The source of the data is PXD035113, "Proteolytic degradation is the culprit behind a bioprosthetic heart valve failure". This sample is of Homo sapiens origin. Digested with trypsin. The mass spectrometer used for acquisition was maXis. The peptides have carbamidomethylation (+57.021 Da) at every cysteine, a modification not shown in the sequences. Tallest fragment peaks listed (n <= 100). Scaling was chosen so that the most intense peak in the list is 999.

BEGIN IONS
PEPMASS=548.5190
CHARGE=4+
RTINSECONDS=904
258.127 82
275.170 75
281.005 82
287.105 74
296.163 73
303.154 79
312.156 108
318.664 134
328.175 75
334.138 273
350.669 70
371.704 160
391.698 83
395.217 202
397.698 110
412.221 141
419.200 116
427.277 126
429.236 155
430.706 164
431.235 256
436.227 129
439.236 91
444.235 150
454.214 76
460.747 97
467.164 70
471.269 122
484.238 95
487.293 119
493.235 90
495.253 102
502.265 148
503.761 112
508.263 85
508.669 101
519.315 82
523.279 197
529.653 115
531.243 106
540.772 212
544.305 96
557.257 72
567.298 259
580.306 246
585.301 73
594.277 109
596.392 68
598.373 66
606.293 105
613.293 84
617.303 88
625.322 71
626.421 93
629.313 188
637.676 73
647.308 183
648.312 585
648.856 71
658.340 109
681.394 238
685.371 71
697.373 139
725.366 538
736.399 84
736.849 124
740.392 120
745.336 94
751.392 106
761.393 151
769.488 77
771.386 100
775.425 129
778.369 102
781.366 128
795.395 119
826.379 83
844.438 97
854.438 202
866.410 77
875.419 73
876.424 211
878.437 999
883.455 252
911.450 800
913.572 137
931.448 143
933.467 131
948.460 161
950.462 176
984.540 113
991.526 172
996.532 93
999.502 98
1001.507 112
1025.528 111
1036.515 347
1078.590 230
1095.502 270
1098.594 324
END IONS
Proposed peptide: TRHTASAWLMSAPNSGPHNR
Est. probability: 90%
Mods: none
Formula: C92H143N33O28S
Precursor error: -1.5 ppm
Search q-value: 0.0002
Protein: N-acetylmuramoyl-L-alanine amidase (PGLYRP2, Q96PD5)
Protein positions: 46-65
Species: Homo sapiens
Stretches of unproven order: T1-R2, T4-A5, S6-A7, L9-A12, N14-S15, P17-R20
Annotated peaks: y8 (878.44); b8 (911.45); b12-H2O^2+ (648.31); b7 (725.37); y19-H2O^2+ (1036.52); b5 (567.30); a8 (883.46); y5 (580.31); b3 (395.22); y4 (523.28); y8-H2O^2+ (430.71); y9-H2O (931.45); a7 (697.37); b6-H2O^2+ (318.66); y7 (781.37); b9-H2O^2+ (503.76); y18^4+ (484.24); b11-NH3^2+ (613.29); b16-NH3^2+ (826.38)